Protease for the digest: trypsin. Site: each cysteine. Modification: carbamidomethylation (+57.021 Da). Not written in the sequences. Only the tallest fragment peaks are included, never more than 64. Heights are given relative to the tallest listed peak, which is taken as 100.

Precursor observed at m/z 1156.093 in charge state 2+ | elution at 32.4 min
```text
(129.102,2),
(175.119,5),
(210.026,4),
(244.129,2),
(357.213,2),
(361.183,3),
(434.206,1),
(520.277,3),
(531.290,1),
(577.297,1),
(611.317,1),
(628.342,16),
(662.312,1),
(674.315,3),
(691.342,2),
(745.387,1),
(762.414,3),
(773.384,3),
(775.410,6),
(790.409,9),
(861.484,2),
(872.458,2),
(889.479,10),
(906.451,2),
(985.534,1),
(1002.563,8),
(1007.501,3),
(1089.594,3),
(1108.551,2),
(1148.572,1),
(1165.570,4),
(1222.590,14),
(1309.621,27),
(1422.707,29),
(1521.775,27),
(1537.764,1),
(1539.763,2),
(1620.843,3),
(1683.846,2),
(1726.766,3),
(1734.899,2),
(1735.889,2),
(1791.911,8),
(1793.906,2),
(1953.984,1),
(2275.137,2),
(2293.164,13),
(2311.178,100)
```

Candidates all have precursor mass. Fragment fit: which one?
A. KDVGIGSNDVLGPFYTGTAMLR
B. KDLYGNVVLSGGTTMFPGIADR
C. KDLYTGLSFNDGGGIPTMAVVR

(B)

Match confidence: 99%
Fragment assignments:
- y_1+, 175.119
- b_2+, 244.129
- b_3+, 357.213
- y_3+, 361.183
- int. YGNV, 434.206
- b_4+, 520.277
- y_5+, 531.290
- b_5+, 577.297
- y_6-NH3+, 611.317
- y_6+, 628.342
- b_6-NH3+, 674.315
- b_6+, 691.342
- a_7+, 762.414
- b_7-NH3+, 773.384
- y_7+, 775.410
- b_7+, 790.409
- a_8+, 861.484
- b_8-NH3+, 872.458
- b_8+, 889.479
- y_8+, 906.451
- b_9-NH3+, 985.534
- b_9+, 1002.563
- y_9+, 1007.501
- b_10+, 1089.594
- y_10+, 1108.551
- y_11+, 1165.570
- y_12+, 1222.590
- y_13+, 1309.621
- y_14+, 1422.707
- y_15+, 1521.775
- y_16+, 1620.843
- b_16+, 1683.846
- y_17+, 1734.899
- y_17+ iso1, 1735.889
- y_18+, 1791.911
- precursor+, 2311.178